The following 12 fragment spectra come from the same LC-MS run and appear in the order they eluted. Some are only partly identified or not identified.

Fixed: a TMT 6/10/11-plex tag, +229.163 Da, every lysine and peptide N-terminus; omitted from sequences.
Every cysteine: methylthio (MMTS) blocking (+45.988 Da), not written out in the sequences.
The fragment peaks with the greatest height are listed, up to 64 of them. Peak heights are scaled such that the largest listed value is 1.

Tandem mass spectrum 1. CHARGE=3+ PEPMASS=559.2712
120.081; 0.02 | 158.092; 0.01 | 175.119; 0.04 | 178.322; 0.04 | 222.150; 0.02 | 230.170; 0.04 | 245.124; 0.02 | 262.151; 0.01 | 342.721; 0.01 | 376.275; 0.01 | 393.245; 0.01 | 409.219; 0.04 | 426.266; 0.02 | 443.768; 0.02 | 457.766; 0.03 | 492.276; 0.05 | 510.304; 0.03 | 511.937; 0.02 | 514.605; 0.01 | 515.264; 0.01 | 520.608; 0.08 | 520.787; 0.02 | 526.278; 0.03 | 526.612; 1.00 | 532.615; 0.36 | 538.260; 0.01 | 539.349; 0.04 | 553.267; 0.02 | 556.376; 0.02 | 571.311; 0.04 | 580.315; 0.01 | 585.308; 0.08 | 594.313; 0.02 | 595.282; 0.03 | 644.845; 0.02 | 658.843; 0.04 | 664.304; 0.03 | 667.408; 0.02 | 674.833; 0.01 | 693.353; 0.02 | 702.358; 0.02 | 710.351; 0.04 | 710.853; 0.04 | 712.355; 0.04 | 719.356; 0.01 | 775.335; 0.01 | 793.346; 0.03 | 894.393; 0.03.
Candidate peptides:
1) GRLQTES[Phospho]GEFSR (prob. 99%)
Error: -0.7 ppm
Ions assigned:
mz,ion
120.081,imm. F
158.092,y1-NH3
175.119,y1
222.150,b2++
230.170,whole tag
245.124,y2-NH3
262.151,y2
342.721,b4++
393.245,b5++
409.219,y3
426.266,b2-NH3
457.766,b6++
492.276,b7-H3PO4++
520.787,b8-H3PO4++
526.612,precursor-H3PO4+++
538.260,y4
539.349,b3-NH3
553.267,precursor-H2O+++
556.376,b3
585.308,b9-H3PO4++
595.282,y5
658.843,b10-H3PO4++
664.304,y6-H3PO4
667.408,b4-NH3
702.358,b11-H3PO4++
793.346,y7-H3PO4
894.393,y8-H3PO4

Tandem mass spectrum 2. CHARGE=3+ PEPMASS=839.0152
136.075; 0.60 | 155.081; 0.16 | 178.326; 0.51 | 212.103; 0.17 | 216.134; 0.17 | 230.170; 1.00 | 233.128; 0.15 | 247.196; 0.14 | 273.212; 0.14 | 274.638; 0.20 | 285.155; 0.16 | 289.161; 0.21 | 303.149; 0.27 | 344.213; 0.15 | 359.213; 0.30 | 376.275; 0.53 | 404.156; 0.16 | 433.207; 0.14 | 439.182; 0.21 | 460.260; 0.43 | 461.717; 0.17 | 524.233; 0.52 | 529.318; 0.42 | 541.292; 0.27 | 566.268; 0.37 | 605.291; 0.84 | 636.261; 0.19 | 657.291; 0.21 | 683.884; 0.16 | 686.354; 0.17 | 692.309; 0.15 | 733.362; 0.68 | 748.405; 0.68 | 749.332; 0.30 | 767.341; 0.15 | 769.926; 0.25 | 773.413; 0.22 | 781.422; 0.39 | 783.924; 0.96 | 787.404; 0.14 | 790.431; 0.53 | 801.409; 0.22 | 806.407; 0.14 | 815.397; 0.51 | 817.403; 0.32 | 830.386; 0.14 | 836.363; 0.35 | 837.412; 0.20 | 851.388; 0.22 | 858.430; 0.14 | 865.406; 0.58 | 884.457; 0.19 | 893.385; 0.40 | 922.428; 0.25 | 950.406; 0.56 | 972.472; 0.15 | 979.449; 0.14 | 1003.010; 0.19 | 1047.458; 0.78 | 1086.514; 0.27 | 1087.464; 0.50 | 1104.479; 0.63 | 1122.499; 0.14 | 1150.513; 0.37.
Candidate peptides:
1) NM[Oxidation]GGPYGGGNYGPGGSGGS[Phospho]GGYGGR (prob. 85%)
2) NM[Oxidation]GGPYGGGNYGPGGS[Phospho]GGSGGYGGR (prob. 10%)
These differ only in where the modification sits.
Error: +0.6 ppm
Ions assigned (top candidate):
mz,ion
136.075,imm. Y
212.103,internal GGP
230.170,whole tag
289.161,y3
344.213,b1
524.233,y13-H3PO4++
541.292,b4-CH4SO
566.268,y6
605.291,b4
692.309,y8-H3PO4
749.332,y9-H3PO4
801.409,b6-CH4SO
836.363,y10-H3PO4
837.412,a6
858.430,b7-CH4SO
865.406,b6
893.385,y11-H3PO4
922.428,b7
950.406,y12-H3PO4
972.472,b9-CH4SO
979.449,b8
1047.458,y13-H3PO4
1086.514,b10-CH4SO
1104.479,y14-H3PO4
1150.513,b10

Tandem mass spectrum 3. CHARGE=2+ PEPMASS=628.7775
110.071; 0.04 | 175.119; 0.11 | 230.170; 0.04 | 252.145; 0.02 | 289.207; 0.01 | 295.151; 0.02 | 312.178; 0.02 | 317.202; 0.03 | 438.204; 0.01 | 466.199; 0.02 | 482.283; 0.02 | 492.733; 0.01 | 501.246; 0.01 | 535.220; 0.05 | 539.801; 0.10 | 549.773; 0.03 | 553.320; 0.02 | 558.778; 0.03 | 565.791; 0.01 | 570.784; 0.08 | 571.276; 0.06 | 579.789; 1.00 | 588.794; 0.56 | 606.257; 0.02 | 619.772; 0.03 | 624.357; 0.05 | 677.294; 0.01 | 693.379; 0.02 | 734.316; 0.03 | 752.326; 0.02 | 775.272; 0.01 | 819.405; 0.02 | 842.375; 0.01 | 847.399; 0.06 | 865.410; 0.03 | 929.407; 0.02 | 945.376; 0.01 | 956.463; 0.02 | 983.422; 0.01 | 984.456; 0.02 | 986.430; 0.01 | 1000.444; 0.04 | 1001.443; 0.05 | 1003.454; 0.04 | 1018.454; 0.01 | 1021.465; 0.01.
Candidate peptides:
1) SCS[Phospho]AAGLHR (prob. 99%)
Error: -0.1 ppm
Ions assigned:
mz,ion
110.071,imm. H
175.119,y1
230.170,whole tag
289.207,a1
295.151,y2-NH3
312.178,y2
317.202,b1
438.204,a2
466.199,b2
482.283,y4
492.733,b8-H3PO4++
535.220,b3-H3PO4
553.320,y5
579.789,precursor-H3PO4++
606.257,b4-H3PO4
619.772,precursor-H2O++
624.357,y6
677.294,b5-H3PO4
693.379,y7-H3PO4
734.316,b6-H3PO4
775.272,b5
842.375,y8-H3PO4
847.399,b7-H3PO4
945.376,b7
984.456,b8-H3PO4

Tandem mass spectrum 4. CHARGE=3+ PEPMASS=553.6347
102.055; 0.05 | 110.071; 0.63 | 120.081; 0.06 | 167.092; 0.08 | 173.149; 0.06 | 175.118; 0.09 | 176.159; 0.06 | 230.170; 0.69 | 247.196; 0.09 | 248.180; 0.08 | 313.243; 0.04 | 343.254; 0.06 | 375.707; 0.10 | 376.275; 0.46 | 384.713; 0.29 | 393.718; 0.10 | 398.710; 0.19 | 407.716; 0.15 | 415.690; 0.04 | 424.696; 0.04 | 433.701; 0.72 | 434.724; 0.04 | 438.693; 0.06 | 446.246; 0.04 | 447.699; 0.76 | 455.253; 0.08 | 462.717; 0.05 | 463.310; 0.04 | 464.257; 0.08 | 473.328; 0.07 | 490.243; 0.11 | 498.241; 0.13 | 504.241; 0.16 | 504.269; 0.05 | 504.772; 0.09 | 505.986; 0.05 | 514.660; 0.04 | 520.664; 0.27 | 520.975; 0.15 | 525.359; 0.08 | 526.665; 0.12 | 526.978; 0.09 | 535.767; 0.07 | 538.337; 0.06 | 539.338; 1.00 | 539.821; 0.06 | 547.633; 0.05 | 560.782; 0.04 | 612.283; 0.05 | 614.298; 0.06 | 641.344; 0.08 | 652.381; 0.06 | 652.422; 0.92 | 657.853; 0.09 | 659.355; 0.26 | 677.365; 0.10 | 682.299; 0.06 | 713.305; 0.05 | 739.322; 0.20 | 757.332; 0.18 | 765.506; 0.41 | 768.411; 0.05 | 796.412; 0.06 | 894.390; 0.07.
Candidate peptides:
1) S[Phospho]TTTGHLIYK (prob. 50%)
2) ST[Phospho]TTGHLIYK (prob. 35%)
3) STT[Phospho]TGHLIYK (prob. 15%)
These differ only in where the modification sits.
Ions assigned (top candidate):
mz,ion
110.071,imm. H
230.170,whole tag
376.275,y1
398.710,b6-H3PO4++
438.693,b6-H2O++
447.699,b6++
455.253,b7-H3PO4++
504.241,b7++
520.975,precursor-H3PO4+++
539.338,y2
547.633,precursor-H2O+++
560.782,b8++
652.422,y3
659.355,b5-H3PO4
682.299,b4-H2O
739.322,b5-H2O
757.332,b5
765.506,y4
796.412,b6-H3PO4
894.390,b6

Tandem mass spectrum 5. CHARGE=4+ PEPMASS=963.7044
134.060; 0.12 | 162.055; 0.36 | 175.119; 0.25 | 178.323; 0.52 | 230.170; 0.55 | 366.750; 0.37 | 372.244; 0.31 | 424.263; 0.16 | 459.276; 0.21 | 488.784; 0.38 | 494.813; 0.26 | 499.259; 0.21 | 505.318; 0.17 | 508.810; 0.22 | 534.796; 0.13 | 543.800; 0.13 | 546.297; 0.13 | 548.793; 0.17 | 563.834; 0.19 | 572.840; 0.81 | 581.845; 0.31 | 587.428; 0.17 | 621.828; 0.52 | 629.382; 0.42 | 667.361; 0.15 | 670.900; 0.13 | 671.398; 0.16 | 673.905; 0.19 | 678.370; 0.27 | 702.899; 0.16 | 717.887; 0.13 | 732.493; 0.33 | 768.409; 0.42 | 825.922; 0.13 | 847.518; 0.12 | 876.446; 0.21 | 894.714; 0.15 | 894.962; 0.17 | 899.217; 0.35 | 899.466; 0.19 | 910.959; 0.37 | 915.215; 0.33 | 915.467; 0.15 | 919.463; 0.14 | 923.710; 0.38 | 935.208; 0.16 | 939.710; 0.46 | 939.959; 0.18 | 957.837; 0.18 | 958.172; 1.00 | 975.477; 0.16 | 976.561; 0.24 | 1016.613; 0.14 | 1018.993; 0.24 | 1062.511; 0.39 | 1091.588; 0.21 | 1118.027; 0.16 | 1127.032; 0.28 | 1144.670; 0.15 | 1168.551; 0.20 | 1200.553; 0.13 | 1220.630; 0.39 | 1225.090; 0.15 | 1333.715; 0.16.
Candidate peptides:
1) KSS[Phospho]SSVQLM[Oxidation]ESS[Phospho]ESTNTTIEDEDTKVR (prob. 25%)
2) KSS[Phospho]SSVQLM[Oxidation]ES[Phospho]SESTNTTIEDEDTKVR (prob. 25%)
3) KS[Phospho]SSSVQLM[Oxidation]ESS[Phospho]ESTNTTIEDEDTKVR (prob. 10%)
4) KS[Phospho]SSSVQLM[Oxidation]ES[Phospho]SESTNTTIEDEDTKVR (prob. 10%)
5) something else (prob. 30%)
These differ only in where the modification sits.
Ions assigned (top candidate):
mz,ion
175.119,y1
230.170,whole tag
366.750,y4++
372.244,b3-H3PO4++
424.263,y5++
459.276,b5-H3PO4++
488.784,y6++
499.259,b5-H2O++
508.810,b6-H3PO4++
546.297,y7++
548.793,b6-H2O++
572.840,b7-H3PO4++
587.428,b1
621.828,b7++
629.382,b8-H3PO4++
667.361,y9++
678.370,b8++
702.899,b9-H3PO4++
717.887,y10++
732.493,y4
768.409,y11++
847.518,y5
910.959,y14-NH3++
919.463,y14++
975.477,y15-NH3++
976.561,y6
1016.613,b6-H3PO4
1091.588,y7
1144.670,b7-H3PO4
1220.630,y8
1333.715,y9

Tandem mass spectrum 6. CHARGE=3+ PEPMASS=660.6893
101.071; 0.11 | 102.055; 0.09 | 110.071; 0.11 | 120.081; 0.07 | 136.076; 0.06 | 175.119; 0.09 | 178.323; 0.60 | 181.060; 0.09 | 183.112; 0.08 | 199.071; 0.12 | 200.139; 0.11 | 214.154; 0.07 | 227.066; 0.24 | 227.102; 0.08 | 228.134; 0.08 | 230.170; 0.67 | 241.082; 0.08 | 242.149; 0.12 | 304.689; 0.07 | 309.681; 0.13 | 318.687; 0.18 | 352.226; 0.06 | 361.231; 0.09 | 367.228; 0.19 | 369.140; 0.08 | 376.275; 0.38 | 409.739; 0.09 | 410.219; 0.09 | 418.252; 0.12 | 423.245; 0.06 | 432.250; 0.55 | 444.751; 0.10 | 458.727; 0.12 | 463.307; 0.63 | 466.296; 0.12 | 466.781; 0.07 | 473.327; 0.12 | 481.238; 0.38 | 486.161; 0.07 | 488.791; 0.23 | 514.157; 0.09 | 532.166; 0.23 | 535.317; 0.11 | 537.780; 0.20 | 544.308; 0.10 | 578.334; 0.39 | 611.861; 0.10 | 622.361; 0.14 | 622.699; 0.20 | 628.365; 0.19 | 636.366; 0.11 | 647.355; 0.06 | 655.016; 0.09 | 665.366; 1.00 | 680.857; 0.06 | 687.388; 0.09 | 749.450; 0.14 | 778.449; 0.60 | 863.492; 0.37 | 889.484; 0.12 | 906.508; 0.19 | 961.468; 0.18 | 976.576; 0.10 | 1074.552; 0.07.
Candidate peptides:
1) HVS[Phospho]TLNIQLSDSK (prob. 60%)
2) HVST[Phospho]LNIQLSDSK (prob. 35%)
These differ only in where the modification sits.
Ions assigned (top candidate):
mz,ion
101.071,imm. Q
110.071,imm. H
200.139,internal LN-CO
214.154,internal IQ-CO
228.134,internal LN
230.170,whole tag
242.149,internal IQ
318.687,b4-H3PO4++
367.228,b1
376.275,y1
432.250,b6-H3PO4++
444.751,y6-H2O++
463.307,y2
466.296,b2
481.238,b6++
488.791,b7-H3PO4++
535.317,b3-H3PO4
537.780,b7++
578.334,y3
636.366,b4-H3PO4
647.355,y4-H2O
655.016,precursor-NH3+++
665.366,y4
749.450,b5-H3PO4
778.449,y5
863.492,b6-H3PO4
889.484,y6-NH3
906.508,y6
961.468,b6
976.576,b7-H3PO4
1074.552,b7

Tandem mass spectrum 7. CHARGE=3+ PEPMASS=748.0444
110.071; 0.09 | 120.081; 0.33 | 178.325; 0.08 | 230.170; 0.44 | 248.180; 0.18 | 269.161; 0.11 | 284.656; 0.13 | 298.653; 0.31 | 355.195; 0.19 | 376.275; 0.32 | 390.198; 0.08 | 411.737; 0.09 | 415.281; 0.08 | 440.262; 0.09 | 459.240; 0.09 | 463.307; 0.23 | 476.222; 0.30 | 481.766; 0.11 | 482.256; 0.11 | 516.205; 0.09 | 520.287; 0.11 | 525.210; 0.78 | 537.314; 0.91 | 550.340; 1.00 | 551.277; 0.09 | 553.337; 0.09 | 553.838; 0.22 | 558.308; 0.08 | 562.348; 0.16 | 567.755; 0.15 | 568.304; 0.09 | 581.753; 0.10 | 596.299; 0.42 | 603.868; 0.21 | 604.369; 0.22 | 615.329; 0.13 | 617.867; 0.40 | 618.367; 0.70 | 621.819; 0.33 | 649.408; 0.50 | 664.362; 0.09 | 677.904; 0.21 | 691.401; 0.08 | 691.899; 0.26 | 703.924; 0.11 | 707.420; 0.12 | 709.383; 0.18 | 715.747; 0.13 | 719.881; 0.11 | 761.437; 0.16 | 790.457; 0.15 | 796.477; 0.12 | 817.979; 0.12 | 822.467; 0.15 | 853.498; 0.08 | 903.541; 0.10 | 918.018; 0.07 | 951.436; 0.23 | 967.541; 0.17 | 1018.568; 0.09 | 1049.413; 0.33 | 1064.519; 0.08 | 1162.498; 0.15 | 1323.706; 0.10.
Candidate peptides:
1) HDS[Phospho]LDGDILGNFVSSK (prob. 99%)
Error: +1.3 ppm
Ions assigned:
mz,ion
110.071,imm. H
120.081,imm. F
230.170,whole tag
376.275,y1
390.198,b5-H3PO4++
463.307,y2
476.222,b7-H3PO4++
482.256,b2
516.205,b7-H2O++
525.210,b7++
550.340,y3
551.277,b3-H3PO4
581.753,b8++
649.408,y4
664.362,b4-H3PO4
796.477,y5
951.436,b7-H3PO4
967.541,y7
1049.413,b7
1064.519,b8-H3PO4
1162.498,b8

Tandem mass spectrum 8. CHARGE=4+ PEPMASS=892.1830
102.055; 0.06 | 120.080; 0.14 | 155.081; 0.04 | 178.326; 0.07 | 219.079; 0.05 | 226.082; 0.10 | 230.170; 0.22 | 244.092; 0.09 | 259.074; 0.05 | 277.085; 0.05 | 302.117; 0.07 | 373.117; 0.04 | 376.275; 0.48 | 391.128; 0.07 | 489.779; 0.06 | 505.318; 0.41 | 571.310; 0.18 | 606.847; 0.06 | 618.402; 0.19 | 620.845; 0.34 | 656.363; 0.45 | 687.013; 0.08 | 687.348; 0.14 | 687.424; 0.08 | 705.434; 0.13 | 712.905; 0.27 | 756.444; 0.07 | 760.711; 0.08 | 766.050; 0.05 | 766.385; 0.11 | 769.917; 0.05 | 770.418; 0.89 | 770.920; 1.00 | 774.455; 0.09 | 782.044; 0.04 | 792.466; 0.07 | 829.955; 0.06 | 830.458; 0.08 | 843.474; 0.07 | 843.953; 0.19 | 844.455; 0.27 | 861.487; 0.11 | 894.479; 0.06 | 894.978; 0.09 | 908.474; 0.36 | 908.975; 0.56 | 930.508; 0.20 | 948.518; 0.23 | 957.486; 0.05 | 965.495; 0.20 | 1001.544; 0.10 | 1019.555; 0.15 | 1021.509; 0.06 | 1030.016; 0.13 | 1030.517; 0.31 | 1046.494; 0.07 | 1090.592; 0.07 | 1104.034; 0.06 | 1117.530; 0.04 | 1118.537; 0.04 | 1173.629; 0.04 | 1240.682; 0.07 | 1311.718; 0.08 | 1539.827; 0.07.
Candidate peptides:
1) EKLCYVALDFENEM[Oxidation]ATAASS[Phospho]SSLEK (prob. 75%)
2) EKLCYVALDFENEM[Oxidation]ATAASSS[Phospho]SLEK (prob. 15%)
3) EKLCYVALDFENEM[Oxidation]ATAAS[Phospho]SSSLEK (prob. 10%)
These differ only in where the modification sits.
Ions assigned (top candidate):
mz,ion
102.055,imm. E
120.080,imm. F
219.079,internal M[Oxidation]A
226.082,internal EN-H2O
230.170,whole tag
244.092,internal EN
259.074,internal EM[Oxidation]-H2O
277.085,internal EM[Oxidation]
373.117,internal NEM[Oxidation]-H2O
376.275,y1
391.128,internal NEM[Oxidation]
489.779,b4++
505.318,y2
571.310,b5++
618.402,y3
620.845,b6++
656.363,b7++
687.424,y4-H2O
705.434,y4
712.905,b8++
770.418,b9++
770.920,b9++ 13C
774.455,y5-H2O
792.466,y5
843.953,b10++
844.455,b10++ 13C
861.487,y6-H3PO4
908.474,b11++
908.975,b11++ 13C
948.518,y7-H3PO4
965.495,b12++
1019.555,y8-H3PO4
1021.509,b13-NH3++
1030.016,b13++
1030.517,b13++ 13C
1046.494,y7
1090.592,y9-H3PO4
1117.530,y8
1118.537,y8 13C
1240.682,b6
1311.718,b7
1539.827,b9

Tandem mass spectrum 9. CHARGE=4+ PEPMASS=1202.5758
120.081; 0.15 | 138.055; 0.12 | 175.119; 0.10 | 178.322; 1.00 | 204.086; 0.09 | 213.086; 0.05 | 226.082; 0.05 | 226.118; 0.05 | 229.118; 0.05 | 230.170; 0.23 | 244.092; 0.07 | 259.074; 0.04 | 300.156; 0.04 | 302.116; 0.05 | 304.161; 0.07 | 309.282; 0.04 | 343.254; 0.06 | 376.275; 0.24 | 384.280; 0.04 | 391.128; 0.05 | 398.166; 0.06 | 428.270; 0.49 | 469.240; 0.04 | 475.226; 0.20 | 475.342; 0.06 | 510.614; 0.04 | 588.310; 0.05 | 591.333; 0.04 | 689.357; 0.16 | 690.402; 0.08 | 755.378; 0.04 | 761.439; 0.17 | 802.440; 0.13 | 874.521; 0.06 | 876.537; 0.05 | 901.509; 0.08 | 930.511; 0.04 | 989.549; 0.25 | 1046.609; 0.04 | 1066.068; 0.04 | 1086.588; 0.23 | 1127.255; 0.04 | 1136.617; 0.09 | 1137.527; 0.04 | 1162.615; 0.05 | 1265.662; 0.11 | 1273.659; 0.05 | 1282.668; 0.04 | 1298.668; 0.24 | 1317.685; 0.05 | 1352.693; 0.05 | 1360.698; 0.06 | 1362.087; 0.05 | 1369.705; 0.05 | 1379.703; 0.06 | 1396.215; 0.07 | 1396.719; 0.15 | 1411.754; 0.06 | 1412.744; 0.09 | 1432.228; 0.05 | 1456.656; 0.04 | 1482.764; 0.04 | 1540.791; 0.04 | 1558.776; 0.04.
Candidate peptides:
1) LCY[Phospho]VALGFEQEM[Oxidation]ATAASSSSLEKSYELPDGQVITIGNER (prob. 40%)
2) LCYVALGFEQEM[Oxidation]ATAASS[Phospho]SSLEKSYELPDGQVITIGNER (prob. 15%)
3) LCYVALGFEQEM[Oxidation]ATAAS[Phospho]SSSLEKSYELPDGQVITIGNER (prob. 10%)
4) LCYVALGFEQEM[Oxidation]ATAASSSS[Phospho]LEKSYELPDGQVITIGNER (prob. 5%)
5) something else (prob. 30%)
These differ only in where the modification sits.
Ions assigned (top candidate):
mz,ion
120.081,imm. F
175.119,y1
230.170,whole tag
304.161,y2
343.254,b1
398.166,internal PDGQ
475.226,y4
588.310,y5
689.357,y6
802.440,y7
901.509,y8
1066.068,y17-NH3++
1086.588,y10
1273.659,y21-H2O++
1282.668,y21++
1298.668,y12
1317.685,y22-NH3++
1360.698,y23-H2O++
1369.705,y23++
1396.215,y24-H2O++
1396.719,y24-NH3++
1411.754,y13
1432.228,y25-NH3++
1482.764,y26-NH3++
1540.791,y14

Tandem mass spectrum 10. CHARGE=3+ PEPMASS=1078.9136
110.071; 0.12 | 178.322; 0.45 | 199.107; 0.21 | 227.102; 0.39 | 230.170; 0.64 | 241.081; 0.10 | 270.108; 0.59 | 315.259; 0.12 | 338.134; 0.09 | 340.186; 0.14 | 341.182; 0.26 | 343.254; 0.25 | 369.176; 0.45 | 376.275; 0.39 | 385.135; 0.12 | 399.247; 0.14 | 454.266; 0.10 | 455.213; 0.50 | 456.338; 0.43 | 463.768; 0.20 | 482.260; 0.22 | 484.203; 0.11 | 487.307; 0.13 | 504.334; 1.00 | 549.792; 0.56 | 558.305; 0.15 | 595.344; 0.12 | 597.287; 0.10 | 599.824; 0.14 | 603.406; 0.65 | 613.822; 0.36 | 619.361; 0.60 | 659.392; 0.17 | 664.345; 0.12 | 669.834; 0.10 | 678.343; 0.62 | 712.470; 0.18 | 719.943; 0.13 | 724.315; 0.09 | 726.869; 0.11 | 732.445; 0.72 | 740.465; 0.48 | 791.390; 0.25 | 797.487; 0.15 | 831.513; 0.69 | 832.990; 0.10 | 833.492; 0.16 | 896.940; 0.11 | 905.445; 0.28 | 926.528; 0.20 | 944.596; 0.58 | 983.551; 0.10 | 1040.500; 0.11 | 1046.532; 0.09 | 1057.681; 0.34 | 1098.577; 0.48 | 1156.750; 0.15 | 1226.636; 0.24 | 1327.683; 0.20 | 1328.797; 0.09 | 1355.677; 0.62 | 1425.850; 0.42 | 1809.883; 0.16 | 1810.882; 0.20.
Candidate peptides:
1) ILFHGEGDQEPELDPGDVIIVLDQK (prob. 99%)
Error: -1.1 ppm
Ions assigned:
mz,ion
110.071,imm. H
199.107,internal EP-CO
227.102,internal EP
230.170,whole tag
270.108,internal DPG
315.259,a1
340.186,internal PEL
343.254,b1
369.176,internal PGDV
376.275,y1
385.135,internal DPGD
399.247,b5++
455.213,internal PELD
456.338,b2
463.768,b6++
482.260,internal PGDVI
484.203,internal QEPE
487.307,y2-NH3
504.334,y2
549.792,b8++
595.344,internal PGDVII
603.406,b3
613.822,b9++
619.361,y3
669.834,b10-NH3++
678.343,b10++
712.470,a4
726.869,b11++
732.445,y4
740.465,b4
791.390,b12++
797.487,b5
831.513,y5
896.940,b14-NH3++
905.445,b14++
926.528,b6
944.596,y6
983.551,b7
1057.681,y7
1098.577,b8
1156.750,y8
1226.636,b9
1327.683,a10
1328.797,y10
1355.677,b10
1425.850,y11
1809.883,b14
1810.882,b14 13C

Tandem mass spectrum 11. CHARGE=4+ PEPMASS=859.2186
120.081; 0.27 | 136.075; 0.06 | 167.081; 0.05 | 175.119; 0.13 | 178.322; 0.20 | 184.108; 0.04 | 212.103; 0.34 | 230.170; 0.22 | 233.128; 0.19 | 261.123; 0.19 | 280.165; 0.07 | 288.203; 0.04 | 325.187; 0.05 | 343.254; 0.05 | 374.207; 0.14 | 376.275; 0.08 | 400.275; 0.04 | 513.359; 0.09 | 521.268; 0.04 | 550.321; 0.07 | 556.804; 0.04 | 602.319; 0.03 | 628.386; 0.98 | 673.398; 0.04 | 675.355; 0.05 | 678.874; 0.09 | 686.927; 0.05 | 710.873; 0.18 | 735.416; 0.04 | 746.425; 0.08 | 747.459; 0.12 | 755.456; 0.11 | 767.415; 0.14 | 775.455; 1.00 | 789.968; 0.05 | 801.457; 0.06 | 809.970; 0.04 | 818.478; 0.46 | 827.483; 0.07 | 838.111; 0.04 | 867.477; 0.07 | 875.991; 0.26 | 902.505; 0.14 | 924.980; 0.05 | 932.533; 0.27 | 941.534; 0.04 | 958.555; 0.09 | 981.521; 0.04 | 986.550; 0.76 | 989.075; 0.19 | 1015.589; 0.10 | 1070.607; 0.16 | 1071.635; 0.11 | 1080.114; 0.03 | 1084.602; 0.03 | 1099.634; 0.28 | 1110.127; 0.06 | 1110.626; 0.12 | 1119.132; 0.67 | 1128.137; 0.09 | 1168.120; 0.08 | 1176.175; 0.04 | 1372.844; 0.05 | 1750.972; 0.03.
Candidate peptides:
1) LGLDFPNLPYLIDGS[Phospho]HKITQSNAILR (prob. 99%)
Error: -3.6 ppm
Ions assigned:
mz,ion
120.081,imm. F
136.075,imm. Y
175.119,y1
184.108,internal PN-CO
212.103,internal PN
230.170,whole tag
233.128,internal PY-CO
261.123,internal PY
288.203,y2
325.187,internal PNL
343.254,b1
374.207,internal LPY
400.275,b2
513.359,b3
602.319,internal PYLID
628.386,b4
673.398,y6
686.927,y10++
747.459,a5
755.456,y11++
775.455,b5
789.968,y12-H3PO4++
801.457,y7
818.478,y13-H3PO4++
875.991,y14-H3PO4++
902.505,y8
924.980,y14++
932.533,y15-H3PO4++
958.555,a7
981.521,y15++
986.550,b7
989.075,y16-H3PO4++
1015.589,y9
1070.607,y17-H3PO4++
1071.635,a8
1099.634,b8
1119.132,y18-H3PO4++
1168.120,y18++
1372.844,y10
1750.972,y14-H3PO4

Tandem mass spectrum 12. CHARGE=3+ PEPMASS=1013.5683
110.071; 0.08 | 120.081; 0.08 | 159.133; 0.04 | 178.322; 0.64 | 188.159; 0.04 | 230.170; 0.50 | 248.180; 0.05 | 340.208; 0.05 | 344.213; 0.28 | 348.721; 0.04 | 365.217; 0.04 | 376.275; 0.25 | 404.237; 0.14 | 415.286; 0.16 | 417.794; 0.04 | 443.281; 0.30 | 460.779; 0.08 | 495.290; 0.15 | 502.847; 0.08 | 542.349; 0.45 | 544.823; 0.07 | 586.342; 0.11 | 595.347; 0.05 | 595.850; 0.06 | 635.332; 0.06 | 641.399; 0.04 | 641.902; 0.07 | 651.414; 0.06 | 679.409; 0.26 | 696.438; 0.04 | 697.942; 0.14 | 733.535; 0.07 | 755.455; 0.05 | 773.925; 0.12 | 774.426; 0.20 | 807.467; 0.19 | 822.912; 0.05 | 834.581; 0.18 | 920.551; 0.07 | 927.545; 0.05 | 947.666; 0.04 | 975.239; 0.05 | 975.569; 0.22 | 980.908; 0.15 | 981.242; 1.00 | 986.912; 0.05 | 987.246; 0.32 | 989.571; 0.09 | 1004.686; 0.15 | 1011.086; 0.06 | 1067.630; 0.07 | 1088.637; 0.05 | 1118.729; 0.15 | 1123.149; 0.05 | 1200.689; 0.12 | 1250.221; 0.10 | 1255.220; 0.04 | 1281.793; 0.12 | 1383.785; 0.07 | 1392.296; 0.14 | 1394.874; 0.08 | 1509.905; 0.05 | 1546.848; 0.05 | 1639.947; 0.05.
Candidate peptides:
1) NVVHQLS[Phospho]VTLEDLYNGITKK (prob. 99%)
Error: +0.3 ppm
Ions assigned:
mz,ion
110.071,imm. H
230.170,whole tag
340.208,b4++
344.213,b1
376.275,y1
404.237,b5++
415.286,a2
417.794,y3++
443.281,b2
460.779,b6++
495.290,b7-H3PO4++
502.847,y5++
542.349,b3
544.823,b8-H3PO4++
595.347,b9-H3PO4++
595.850,b9-H3PO4++ 13C
635.332,b9-H2O++
641.399,y7++
641.902,y7++ 13C
651.414,a4
679.409,b4
697.942,y8++
733.535,y2
755.455,y9++
773.925,b12-H3PO4++
774.426,b12-H3PO4++ 13C
807.467,b5
822.912,b12++
834.581,y3
920.551,b6
947.666,y4
980.908,precursor-H3PO4+++
989.571,b7-H3PO4
1004.686,y5
1011.086,y14-H3PO4++
1067.630,y15-H3PO4++
1088.637,b8-H3PO4
1118.729,y6
1281.793,y7
1394.874,y8
1509.905,y9
1546.848,b12-H3PO4

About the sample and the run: Organism: Mus musculus. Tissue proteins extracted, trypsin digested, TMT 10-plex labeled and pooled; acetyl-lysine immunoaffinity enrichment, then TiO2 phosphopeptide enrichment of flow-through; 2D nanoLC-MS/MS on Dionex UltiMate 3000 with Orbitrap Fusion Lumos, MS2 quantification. Sample details: strain: C57BL/6J; material: quadriceps muscle; extract: TiO2 phosphopeptide enrichment (acetyl-lysine flow-through); sex: female; mixed groups: young, aged, aged + Corylin, pooled reference. Digestion: trypsin. Measurements were performed with Orbitrap Fusion Lumos as the instrument.